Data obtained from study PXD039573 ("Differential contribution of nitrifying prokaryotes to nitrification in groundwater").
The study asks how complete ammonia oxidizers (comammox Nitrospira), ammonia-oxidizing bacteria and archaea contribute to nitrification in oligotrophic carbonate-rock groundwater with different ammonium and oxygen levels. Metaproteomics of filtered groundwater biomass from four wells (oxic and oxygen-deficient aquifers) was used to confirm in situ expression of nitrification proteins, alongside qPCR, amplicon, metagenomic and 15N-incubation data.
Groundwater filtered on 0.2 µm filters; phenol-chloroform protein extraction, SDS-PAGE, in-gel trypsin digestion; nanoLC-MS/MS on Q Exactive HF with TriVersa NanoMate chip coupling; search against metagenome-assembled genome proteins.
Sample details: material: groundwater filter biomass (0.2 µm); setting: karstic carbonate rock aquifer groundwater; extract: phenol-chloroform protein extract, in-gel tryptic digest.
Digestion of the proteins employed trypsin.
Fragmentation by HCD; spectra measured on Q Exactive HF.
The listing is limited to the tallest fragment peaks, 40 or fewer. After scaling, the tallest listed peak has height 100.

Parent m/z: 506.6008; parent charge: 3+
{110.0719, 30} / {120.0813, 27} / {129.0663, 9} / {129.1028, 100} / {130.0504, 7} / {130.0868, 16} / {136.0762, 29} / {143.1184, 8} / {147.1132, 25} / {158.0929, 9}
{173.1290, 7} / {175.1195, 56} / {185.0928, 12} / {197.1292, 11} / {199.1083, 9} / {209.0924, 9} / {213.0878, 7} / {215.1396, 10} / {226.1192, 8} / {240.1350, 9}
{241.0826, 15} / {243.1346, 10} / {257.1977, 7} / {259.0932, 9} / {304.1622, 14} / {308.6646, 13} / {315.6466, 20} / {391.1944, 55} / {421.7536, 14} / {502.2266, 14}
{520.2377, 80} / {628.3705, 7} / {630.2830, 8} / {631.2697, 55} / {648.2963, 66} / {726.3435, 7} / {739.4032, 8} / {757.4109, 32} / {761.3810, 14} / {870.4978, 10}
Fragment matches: 175.1195 = y1 +R, 304.1622 = y2 +E, 391.1944 = y3 +S, 520.2377 = y4 +E, 648.2963 = y5 +Q, 761.3810 = y6 +L, 257.1977 = b2 +KK, 129.1028 = b2(2+), 628.3705 = b5 +LEQ[+0.9840], 757.4109 = b6 +E, 870.4978 = b7 +L, 158.0929 = y1-17, 502.2266 = y4-18, 630.2830 = y5-18, 631.2697 = y5-17, 315.6466 = y5-18(2+), 739.4032 = b6-18, 215.1396 = internal-LE-28, 241.0826 = internal-EQ[+0.9840]-18, 243.1346 = internal-LE, 259.0932 = internal-EQ[+0.9840]
Assignment: KKLEQ[+0.9840]ELQESER (95%)
PTMs: deamidation on Q5; Chemical formula: C63H108N18O25; Theoretical neutral mass: 1516.7733 Da; Precursor error: +4.8 ppm; Explained intensity: 70%; Backbone bonds with an ion: 8 of 11; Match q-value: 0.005; Measured neutral mass: 1516.781 Da